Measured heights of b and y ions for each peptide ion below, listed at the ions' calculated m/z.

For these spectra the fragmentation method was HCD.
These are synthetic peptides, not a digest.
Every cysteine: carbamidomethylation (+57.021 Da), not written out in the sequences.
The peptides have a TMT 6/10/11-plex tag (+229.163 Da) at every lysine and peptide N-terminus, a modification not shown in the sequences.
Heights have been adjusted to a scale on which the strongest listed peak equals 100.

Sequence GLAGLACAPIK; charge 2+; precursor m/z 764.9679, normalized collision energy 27
287.192 [17] = b1; 376.276 [82] = y1; 400.276 [44] = b2;
471.313 [50] = b3; 528.334 [25] = b4; 586.413 [100] = y3;
641.418 [45] = b5; 657.450 [25] = y4; 712.456 [40] = b6;
817.480 [31] = y5; 872.486 [31] = b7; 888.517 [49] = y6;
943.523 [50] = b8; 1001.602 [8] = y7; 1058.623 [27] = y8;
1129.660 [14] = y9; 1153.660 [17] = b10

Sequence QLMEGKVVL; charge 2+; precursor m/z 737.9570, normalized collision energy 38
231.170 [12] = y2; 330.239 [36] = y3; 358.229 [99] = b1;
471.313 [41] = b2; 559.346 [7] = y8 2+; 573.341 [93] = b6 2+;
602.353 [26] = b3; 622.875 [98] = b7 2+; 672.410 [100] = b8 2+;
731.396 [38] = b4; 744.518 [37] = y5; 788.417 [18] = b5;
873.561 [26] = y6; 1004.601 [43] = y7; 1117.685 [47] = y8

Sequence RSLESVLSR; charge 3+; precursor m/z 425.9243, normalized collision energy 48
175.119 [100] = y1; 193.639 [52] = b1 2+; 237.155 [18] = b2 2+;
237.655 [4] = y4 2+; 262.151 [37] = y2; 293.697 [9] = b3 2+;
358.219 [63] = b4 2+; 375.235 [52] = y3; 386.271 [6] = b1;
401.735 [38] = b5 2+; 402.235 [14] = y7 2+; 451.269 [3] = b6 2+;
473.303 [3] = b2; 474.303 [17] = y4; 561.336 [32] = y5;
586.387 [3] = b3; 690.378 [11] = y6; 715.430 [12] = b4;
802.462 [9] = b5; 803.462 [7] = y7; 890.494 [5] = y8;
901.530 [2] = b6

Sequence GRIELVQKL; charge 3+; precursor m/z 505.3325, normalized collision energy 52
132.102 [8] = y1; 222.150 [59] = b2 2+; 287.192 [27] = b1;
343.213 [100] = b4 2+; 399.755 [14] = b5 2+; 443.293 [21] = b2;
449.290 [9] = b6 2+; 489.360 [29] = y2; 513.319 [4] = b7 2+;
556.377 [5] = b3; 617.418 [13] = y3; 685.419 [32] = b4;
716.487 [8] = y4; 798.503 [12] = b5; 829.571 [1] = y5;
897.572 [5] = b6; 958.613 [1] = y6; 1025.630 [4] = b7

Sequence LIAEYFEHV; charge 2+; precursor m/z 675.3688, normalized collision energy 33
255.145 [88] = y2; 343.254 [14] = b1; 384.188 [13] = y3;
456.338 [14] = b2; 527.375 [9] = b3; 531.256 [6] = y4;
616.829 [55] = b8 2+; 656.418 [43] = b4; 694.320 [5] = y5;
819.481 [51] = b5; 894.399 [3] = y7; 966.550 [37] = b6;
1007.483 [3] = y8; 1095.592 [100] = b7

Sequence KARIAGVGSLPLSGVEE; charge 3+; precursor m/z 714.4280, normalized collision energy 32
148.060 [7] = y1; 277.103 [11] = y2; 376.171 [2] = y3;
433.193 [1] = y4; 520.225 [2] = y5; 577.892 [3] = b7 2+;
606.403 [3] = b8 2+; 649.919 [35] = b9 2+; 706.461 [100] = b10 2+;
730.362 [4] = y7; 754.987 [11] = b11 2+; 811.530 [21] = b12 2+;
855.046 [14] = b13 2+; 883.556 [47] = b14 2+; 933.090 [9] = b15 2+;
997.612 [2] = b16 2+; 1411.915 [2] = b10

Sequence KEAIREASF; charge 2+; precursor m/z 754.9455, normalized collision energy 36
166.086 [18] = y1; 253.118 [21] = y2; 450.800 [33] = b4 2+;
528.850 [77] = b5 2+; 587.428 [45] = b1; 593.371 [56] = b6 2+;
609.299 [29] = y5; 628.890 [47] = b7 2+; 672.406 [78] = b8 2+;
716.471 [66] = b2; 722.383 [19] = y6; 787.508 [37] = b3;
793.420 [100] = y7; 900.592 [30] = b4; 922.463 [44] = y8

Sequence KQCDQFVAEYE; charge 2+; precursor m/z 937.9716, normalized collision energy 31
148.060 [5] = y1; 311.124 [20] = y2; 440.166 [1] = y3;
511.203 [2] = y4; 559.805 [31] = b5 2+; 587.428 [6] = b1;
633.339 [75] = b6 2+; 682.873 [87] = b7 2+; 715.487 [2] = b2;
718.392 [68] = b8 2+; 782.913 [100] = b9 2+; 864.445 [16] = b10 2+;
875.517 [1] = b3; 990.544 [10] = b4; 1118.603 [5] = b5;
1265.671 [5] = b6; 1364.740 [5] = b7; 1435.777 [2] = b8

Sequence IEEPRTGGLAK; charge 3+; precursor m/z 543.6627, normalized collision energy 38
343.254 [6] = b1; 376.276 [10] = y1; 427.750 [6] = b5 2+;
447.313 [15] = y2; 472.297 [16] = b2; 514.824 [100] = y8 2+;
560.397 [3] = y3; 579.346 [5] = y9 2+; 591.838 [1] = b9 2+;
601.339 [43] = b3; 617.418 [4] = y4; 627.356 [1] = b10 2+;
643.867 [5] = y10 2+; 674.440 [7] = y5; 775.488 [8] = y6

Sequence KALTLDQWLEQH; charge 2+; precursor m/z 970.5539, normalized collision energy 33
156.077 [100] = y1; 284.135 [23] = y2; 413.178 [28] = y3;
526.262 [21] = y4; 550.858 [49] = b6 2+; 587.428 [26] = b1;
614.887 [89] = b7 2+; 658.465 [17] = b2; 707.927 [65] = b8 2+;
712.341 [10] = y5; 764.469 [40] = b9 2+; 771.549 [19] = b3;
828.990 [58] = b10 2+; 840.400 [6] = y6; 872.597 [17] = b4;
893.019 [29] = b11 2+; 955.427 [3] = y7; 985.681 [13] = b5;
1100.708 [66] = b6; 1228.767 [32] = b7; 1414.846 [15] = b8;
1527.930 [13] = b9; 1656.973 [9] = b10

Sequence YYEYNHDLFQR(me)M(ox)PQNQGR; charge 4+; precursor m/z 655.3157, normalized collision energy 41
175.119 [21] = y1; 232.140 [7] = y2; 350.180 [6] = y6 2+;
360.199 [8] = y3; 393.234 [51] = b1; 474.242 [14] = y4;
550.256 [8] = b6 2+; 552.939 [2] = y13 3+; 556.297 [49] = b2;
572.786 [2] = y9 2+; 602.300 [7] = y5; 607.769 [41] = b7 2+;
646.320 [3] = y10 2+; 664.311 [11] = b8 2+; 685.339 [100] = b3;
699.353 [52] = y6; 702.862 [4] = y11 2+; 737.846 [3] = b9 2+;
760.375 [4] = y12 2+; 801.875 [3] = b10 2+; 828.905 [2] = y13 2+;
846.389 [2] = y7; 848.403 [30] = b4; 962.446 [33] = b5;
1214.532 [2] = b7